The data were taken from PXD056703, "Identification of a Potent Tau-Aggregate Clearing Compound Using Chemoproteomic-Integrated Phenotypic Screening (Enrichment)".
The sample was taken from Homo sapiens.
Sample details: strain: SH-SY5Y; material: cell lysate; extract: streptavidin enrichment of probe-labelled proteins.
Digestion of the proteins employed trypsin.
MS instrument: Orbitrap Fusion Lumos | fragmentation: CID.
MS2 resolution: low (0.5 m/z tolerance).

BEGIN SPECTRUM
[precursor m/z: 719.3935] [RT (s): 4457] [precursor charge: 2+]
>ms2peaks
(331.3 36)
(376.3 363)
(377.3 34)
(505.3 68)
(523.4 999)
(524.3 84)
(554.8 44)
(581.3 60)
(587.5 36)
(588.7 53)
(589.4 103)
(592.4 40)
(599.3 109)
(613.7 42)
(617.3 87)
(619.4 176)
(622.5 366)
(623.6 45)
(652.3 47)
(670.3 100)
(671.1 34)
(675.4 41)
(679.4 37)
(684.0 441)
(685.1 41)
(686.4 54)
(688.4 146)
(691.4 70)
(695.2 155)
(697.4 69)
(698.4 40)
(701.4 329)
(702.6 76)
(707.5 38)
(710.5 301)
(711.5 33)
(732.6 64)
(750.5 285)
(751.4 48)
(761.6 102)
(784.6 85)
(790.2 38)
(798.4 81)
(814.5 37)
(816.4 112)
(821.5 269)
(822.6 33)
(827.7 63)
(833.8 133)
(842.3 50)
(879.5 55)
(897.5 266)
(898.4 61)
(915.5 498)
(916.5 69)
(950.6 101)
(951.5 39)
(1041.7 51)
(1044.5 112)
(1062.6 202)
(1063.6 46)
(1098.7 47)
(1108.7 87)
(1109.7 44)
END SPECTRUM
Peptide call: SLEGTEAQVFK(+229.16) (confidence 99%)
Elemental formula: C61[13C]4H105N14[15N]O21 | Monoisotopic mass: 1436.7714 Da | Precursor mass error: +0.7 ppm | Explained intensity: 66% | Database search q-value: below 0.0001 | Source protein: Protein flightless-1 homolog (FLII, Q13045) | Organism: Homo sapiens | Precursor neutral mass: 1436.772 Da | Order not shown by the fragments: S1-L2, G4-T5
Assignments: 523.4: y2, 915.5: b9, 622.5: y3, 376.3: y1, 710.5: precursor-H2O++, 750.5: y4, 821.5: y5, 897.5: b9-H2O, 1062.6: b10, 619.4: y9++, 688.4: b7, 816.4: b8, 1044.5: b10-H2O, 599.3: b6-H2O, 950.6: y6, 670.3: b7-H2O, 1108.7: y8, 617.3: b6, 524.3: y2 iso1, 798.4: b8-H2O, 916.5: b9 iso1, 505.3: y2-H2O, 751.4: y4 iso1, 1063.6: b10 iso1, 623.6: y3 iso1, 1109.7: y8 iso1, 951.5: y6 iso1, 671.1: b7-H2O iso1, 377.3: y1 iso1, 822.6: y5 iso1